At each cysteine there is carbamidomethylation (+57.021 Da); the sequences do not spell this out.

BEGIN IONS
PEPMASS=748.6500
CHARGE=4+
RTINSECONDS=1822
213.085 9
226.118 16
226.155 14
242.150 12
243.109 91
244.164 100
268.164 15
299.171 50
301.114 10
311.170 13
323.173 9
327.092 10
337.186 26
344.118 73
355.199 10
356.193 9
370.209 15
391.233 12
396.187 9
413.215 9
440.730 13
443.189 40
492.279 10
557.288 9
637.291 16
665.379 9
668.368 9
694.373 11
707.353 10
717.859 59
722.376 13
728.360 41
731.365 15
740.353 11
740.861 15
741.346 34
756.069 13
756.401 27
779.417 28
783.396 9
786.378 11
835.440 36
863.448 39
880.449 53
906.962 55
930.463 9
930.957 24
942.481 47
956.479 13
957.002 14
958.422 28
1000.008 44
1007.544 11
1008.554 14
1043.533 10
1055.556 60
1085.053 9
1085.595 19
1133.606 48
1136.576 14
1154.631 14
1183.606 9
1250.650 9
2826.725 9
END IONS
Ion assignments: 244.164 = y2 +PK, 391.233 = y3 +F, 492.279 = y4 +T, 1007.544 = y10, 1136.576 = y11 +E, 722.376 = y14^2+ +GHL, 863.448 = y17^2+ +GPQ, 906.962 = y18^2+ +S, 1000.008 = y20^2+ +SV, 1085.053 = y22^2+ +GL, 1133.606 = y23^2+ +P, 756.069 = y23^3+, 243.109 = b3 +GGQ, 356.193 = b4 +I, 413.215 = b5 +G, 226.155 = y2-18, 396.187 = b5-17, 1055.556 = b23-18^2+, 226.118 = internal APG, 268.164 = internal PGL, 299.171 = internal GQI, 355.199 = internal PGLS, 370.209 = internal GLQA, 756.401 = y23^3+ M+1, 1008.554 = y10 M+1
Assignment: GGQIGLQAPGLSVSGPQGHLESGSGKVTFPK via the M+1 peak
How sure: 85%
Chemical formula: C131H212N38O42
Monoisotopic mass: 2989.5621 Da
Share of listed intensity explained: 47%
Bond coverage: 14 of 30
Protein: Neuroblast differentiation-associated protein AHNAK (AHNAK, Q09666)
Residues: 5630-5660
Organism: Homo sapiens
Residues whose order the peaks leave open: G1-Q3, L6-A8, G10-L11, S12-V13, G15-Q17, G18-L20, S22-V27, P30-K31

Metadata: The specimen is from Homo sapiens. Conditions of this sample: material: lung tissue; clinical group: lung squamous cell carcinoma tumor; method: label-free LC-MS/MS, Q Exactive, basic reversed-phase fractionation; fraction: bRPLC fraction 06. The digestion used trypsin. Method used for fragmentation: HCD.